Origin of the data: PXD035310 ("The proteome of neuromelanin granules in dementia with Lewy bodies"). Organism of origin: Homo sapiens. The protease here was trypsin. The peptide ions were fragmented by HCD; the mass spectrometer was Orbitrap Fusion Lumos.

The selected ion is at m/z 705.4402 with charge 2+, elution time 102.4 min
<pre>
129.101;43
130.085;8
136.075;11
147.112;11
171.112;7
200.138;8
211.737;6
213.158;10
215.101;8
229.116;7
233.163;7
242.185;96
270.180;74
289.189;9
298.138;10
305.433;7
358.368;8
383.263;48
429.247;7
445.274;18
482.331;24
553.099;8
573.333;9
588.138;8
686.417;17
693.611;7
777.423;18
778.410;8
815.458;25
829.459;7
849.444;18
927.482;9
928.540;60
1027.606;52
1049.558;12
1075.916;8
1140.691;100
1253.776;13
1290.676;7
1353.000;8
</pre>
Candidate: [Carbamidomethyl]-VLLVLELQGLQK [likely]
Observed mass: 1408.866 Da
Interpreted peaks: y10 1140.691, a2 242.185, b2 270.180, y8 928.540, y9 1027.606, b3 383.263, a1 129.101, y7 815.458, b4 482.331, y4 445.274, y6 686.417, y11 1253.776, y1 147.112, internal-LV 213.158, y5 573.333, y1-NH3 130.085, internal-GL 171.112